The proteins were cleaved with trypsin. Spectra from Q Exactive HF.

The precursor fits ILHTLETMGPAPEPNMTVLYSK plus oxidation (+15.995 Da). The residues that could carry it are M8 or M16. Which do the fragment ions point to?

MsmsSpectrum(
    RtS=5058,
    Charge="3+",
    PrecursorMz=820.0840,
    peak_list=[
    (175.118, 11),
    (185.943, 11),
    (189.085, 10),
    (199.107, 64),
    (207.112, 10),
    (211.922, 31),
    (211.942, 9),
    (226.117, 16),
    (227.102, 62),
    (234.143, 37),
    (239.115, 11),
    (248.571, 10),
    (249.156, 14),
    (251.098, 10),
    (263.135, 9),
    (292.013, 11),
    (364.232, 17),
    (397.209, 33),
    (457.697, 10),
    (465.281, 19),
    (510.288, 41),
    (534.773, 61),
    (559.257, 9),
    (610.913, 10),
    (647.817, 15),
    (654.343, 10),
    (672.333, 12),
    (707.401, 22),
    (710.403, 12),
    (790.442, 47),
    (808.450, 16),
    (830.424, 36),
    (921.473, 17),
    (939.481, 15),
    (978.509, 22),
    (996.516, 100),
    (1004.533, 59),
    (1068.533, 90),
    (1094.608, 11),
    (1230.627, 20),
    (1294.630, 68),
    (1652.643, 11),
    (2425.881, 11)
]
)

Compatible with b9 at 996.516, y9 at 1068.533 and y11 at 1294.630: M16. Not compatible: M8. The site turns out to be M16: ILHTLETMGPAPEPNM[Oxidation]TVLYSK.

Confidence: almost certain
What each peak is: 234.143: y2, 397.209: y3, 199.107: y3++, 510.288: y4, 710.403: y6, 1068.533: y9, 534.773: y9++, 1294.630: y11, 647.817: y11++, 364.232: b3, 465.281: b4, 707.401: b6, 808.450: b7, 939.481: b8, 996.516: b9, 1004.533: y9-CH4SO, 1230.627: y11-CH4SO, 790.442: b7-H2O, 921.473: b8-H2O, 978.509: b9-H2O, 226.117: internal-GPA, 227.102: internal-PE, 672.333: internal-PNM[Oxidation]TVL